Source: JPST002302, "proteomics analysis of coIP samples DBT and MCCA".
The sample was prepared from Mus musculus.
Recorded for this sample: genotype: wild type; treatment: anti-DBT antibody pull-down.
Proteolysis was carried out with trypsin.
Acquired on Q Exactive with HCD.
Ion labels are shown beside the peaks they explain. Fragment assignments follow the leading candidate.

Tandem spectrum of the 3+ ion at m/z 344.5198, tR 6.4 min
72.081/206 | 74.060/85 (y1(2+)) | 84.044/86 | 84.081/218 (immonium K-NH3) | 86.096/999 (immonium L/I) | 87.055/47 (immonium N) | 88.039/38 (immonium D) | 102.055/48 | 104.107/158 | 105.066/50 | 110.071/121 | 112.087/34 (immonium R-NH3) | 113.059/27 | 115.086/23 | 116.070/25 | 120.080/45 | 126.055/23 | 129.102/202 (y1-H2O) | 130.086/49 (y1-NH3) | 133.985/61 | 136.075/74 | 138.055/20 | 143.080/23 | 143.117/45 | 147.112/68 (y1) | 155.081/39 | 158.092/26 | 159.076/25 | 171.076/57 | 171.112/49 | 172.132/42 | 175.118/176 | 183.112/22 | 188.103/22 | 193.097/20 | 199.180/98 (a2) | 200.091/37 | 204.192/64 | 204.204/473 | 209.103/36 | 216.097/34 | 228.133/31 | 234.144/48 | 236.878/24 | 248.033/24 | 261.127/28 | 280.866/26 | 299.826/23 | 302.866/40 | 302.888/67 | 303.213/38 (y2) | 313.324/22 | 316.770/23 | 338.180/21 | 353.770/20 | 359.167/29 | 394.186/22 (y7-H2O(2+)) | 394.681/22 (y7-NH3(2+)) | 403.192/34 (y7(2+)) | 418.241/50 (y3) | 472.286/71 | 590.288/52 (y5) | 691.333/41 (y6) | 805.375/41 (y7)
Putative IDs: {"LLNTGDN(+0.98)RK": "more likely than not"}